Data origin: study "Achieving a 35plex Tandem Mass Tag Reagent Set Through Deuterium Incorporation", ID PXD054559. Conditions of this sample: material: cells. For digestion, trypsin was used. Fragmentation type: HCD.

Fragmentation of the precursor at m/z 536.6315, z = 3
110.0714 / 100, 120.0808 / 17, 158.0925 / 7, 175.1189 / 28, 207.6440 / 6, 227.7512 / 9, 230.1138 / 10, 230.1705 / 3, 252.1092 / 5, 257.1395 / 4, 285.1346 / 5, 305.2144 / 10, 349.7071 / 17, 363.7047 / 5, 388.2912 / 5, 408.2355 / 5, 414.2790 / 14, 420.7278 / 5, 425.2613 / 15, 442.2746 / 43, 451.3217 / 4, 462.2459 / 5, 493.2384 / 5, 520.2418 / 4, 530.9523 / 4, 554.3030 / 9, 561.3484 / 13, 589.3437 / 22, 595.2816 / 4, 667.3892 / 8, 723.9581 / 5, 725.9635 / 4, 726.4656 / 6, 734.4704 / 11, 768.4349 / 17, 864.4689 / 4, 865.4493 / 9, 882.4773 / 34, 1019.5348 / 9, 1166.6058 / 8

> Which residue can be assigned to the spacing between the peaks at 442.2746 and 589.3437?
A gap of 147.0691 fits phenylalanine (F), residue mass 147.0684.

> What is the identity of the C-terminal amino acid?
Arginine (R).

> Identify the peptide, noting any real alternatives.
(tmtpro)-HFHNTLEHLR
Estimated probability: 99%

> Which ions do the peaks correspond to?
110.0714 immonium H | 120.0808 immonium F | 158.0925 y1-NH3+ | 175.1189 y1+ | 252.1092 HN internal | 257.1395 FH-CO internal | 285.1346 FH internal | 305.2144 tag ion | 363.7047 b3++ | 408.2355 y3-NH3+ | 414.2790 a1+ | 420.7278 b4++ | 425.2613 y3+ | 442.2746 b1+ | 462.2459 b5-H2O++ | 530.9523 prec-NH3+++ | 554.3030 y4+ | 561.3484 a2+ | 589.3437 b2+ | 667.3892 y5+ | 768.4349 y6+ | 864.4689 y7-H2O+ | 865.4493 y7-NH3+ | 882.4773 y7+ | 1019.5348 y8+ | 1166.6058 y9+